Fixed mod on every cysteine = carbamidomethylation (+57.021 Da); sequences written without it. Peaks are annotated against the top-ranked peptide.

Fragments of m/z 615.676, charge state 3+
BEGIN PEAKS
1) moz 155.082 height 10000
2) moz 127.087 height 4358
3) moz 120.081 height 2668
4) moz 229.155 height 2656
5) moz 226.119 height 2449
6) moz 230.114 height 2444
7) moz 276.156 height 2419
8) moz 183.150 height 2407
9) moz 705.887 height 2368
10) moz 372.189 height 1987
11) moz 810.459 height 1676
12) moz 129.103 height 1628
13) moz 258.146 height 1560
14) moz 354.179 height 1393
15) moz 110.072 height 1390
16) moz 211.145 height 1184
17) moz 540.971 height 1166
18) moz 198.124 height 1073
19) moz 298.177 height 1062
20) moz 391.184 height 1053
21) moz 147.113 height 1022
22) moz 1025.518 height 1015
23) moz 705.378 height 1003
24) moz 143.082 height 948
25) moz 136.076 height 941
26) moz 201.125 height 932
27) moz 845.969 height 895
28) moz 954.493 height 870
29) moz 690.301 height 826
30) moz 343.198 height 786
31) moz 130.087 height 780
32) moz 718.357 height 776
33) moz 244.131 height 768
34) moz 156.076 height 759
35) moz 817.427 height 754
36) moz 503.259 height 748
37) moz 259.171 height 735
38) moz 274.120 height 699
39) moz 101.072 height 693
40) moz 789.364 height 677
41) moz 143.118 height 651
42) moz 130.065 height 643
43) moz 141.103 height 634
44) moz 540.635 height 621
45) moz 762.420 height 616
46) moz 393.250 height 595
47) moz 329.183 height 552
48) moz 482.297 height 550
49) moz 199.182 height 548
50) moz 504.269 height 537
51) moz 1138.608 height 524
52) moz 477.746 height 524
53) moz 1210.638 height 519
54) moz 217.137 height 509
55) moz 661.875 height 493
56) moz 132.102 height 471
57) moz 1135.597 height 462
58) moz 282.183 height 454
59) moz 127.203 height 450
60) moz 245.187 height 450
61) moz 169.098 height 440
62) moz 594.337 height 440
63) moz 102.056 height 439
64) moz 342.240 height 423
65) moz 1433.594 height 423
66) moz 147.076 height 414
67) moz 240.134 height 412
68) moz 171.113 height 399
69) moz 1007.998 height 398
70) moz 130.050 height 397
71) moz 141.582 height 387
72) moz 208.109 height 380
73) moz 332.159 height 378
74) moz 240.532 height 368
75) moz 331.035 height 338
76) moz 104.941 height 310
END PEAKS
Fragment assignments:
155.082: b2
127.087: a2
226.119: b3
276.156: y2
183.150: internal PL-CO
810.459: y15^2+
129.103: y1-H2O
258.146: y2-H2O
110.072: immonium H
211.145: internal PL
198.124: a3
298.177: internal PLS
391.184: y3
147.113: y1
1025.518: y9
705.378: y13^2+
201.125: internal LS
845.969: y16^2+
954.493: y8
130.087: y1-NH3
718.357: y6
817.427: y7
141.103: internal PA-CO
482.297: internal PLSLA
504.269: y4
1138.608: y10
477.746: y8^2+
661.875: y12^2+
282.183: internal APL
169.098: internal PA
102.056: immonium E
208.109: b3-H2O
Ranked matches:
1) GPAPLSLALAHVDVIDEK: confident, 99%
PTMs: none
Chemical formula: C83H137N21O26
Calculated monoisotopic mass: 1844.0044 Da
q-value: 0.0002
From protein: plastoquinol--plastocyanin reductase (AXG93_3384s1660, A0A176WH77)
Protein positions: 191-208
Species: Marchantia polymorpha
Measured neutral mass: 1844.006 Da

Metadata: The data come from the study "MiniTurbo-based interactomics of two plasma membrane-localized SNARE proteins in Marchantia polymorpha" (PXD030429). The sample material stems from Marchantia polymorpha. Proteins were cut into peptides with trypsin. Instrument: Q Exactive; fragmentation: HCD.